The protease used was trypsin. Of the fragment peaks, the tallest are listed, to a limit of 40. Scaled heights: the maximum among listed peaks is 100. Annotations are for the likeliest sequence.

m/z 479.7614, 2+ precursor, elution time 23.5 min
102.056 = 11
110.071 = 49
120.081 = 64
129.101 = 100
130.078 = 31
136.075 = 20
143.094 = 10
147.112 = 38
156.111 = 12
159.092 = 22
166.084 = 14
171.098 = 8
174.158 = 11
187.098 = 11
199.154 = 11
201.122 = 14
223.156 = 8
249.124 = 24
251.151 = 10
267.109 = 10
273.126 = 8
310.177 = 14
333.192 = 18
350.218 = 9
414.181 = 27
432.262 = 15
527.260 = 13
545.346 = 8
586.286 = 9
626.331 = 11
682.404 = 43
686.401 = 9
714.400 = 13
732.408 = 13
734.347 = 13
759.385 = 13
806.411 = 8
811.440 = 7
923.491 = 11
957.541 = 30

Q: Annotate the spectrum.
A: Imm-E (102.06), Imm-H (110.07), Imm-F (120.08), y1-H2O+ (129.10), y1+ (147.11), Imm-W (159.09), internal-HI-CO (223.16), a2+ (249.12), internal-HI (251.15), internal-EH (267.11), y2+ (333.19), internal-HIV (350.22), b3+ (414.18), y3+ (432.26), b4+ (527.26), y4+ (545.35), b5+ (626.33), y5+ (682.40), y6+ (811.44)

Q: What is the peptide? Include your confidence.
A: FEHIVWK (99%)

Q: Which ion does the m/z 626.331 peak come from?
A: m/z 626.331 is labelled b5+, which refers to the first 5 residues (FEHIV), charge 1+.